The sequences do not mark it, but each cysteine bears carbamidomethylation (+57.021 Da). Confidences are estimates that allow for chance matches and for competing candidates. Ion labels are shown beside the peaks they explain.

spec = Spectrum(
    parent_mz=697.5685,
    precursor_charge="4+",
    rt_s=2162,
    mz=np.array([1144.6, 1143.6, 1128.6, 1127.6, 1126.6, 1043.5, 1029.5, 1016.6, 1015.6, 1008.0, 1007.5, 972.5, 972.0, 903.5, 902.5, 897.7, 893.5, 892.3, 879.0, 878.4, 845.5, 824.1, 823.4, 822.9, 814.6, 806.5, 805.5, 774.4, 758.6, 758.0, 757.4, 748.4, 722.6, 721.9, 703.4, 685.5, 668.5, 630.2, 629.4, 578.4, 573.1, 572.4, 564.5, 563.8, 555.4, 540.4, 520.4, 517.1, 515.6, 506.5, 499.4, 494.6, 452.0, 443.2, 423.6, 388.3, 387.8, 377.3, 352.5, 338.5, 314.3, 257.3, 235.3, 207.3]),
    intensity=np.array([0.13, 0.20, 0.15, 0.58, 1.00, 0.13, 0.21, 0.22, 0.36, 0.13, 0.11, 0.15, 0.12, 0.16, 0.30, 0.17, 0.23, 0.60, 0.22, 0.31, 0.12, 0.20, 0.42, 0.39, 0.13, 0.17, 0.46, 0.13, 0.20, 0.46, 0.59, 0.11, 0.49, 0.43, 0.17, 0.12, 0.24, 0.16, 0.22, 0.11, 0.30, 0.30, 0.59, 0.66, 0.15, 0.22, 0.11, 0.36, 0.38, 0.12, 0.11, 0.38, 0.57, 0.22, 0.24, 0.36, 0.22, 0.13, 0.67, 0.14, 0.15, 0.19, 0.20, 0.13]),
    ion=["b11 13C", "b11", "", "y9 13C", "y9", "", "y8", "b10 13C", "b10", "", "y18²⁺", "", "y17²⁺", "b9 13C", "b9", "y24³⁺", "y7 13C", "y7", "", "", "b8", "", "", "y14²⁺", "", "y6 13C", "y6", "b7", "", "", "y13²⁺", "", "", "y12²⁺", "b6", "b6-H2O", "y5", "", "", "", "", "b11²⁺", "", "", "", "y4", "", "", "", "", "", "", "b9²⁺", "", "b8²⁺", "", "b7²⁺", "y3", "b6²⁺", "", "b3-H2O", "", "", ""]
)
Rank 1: PSFSFHAAGLQMAGQMPHSHQYSDR, 99%
PTMs: none | Error: +0.3 ppm | Bond coverage: 16 of 24 | Organism: Homo sapiens | Neutral mass: 2786.245 Da | Cleavage: one end was not made by the enzyme | Order not fixed by the main ion series: S2-H6, G14-M16, S23-R25

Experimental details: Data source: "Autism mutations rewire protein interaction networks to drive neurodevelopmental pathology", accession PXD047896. In terms of species, the sample is from Homo sapiens. The proteins had been digested by trypsin. Tandem mass spectra were obtained by HCD. Low-resolution MS/MS; allow 0.5 m/z on fragment masses.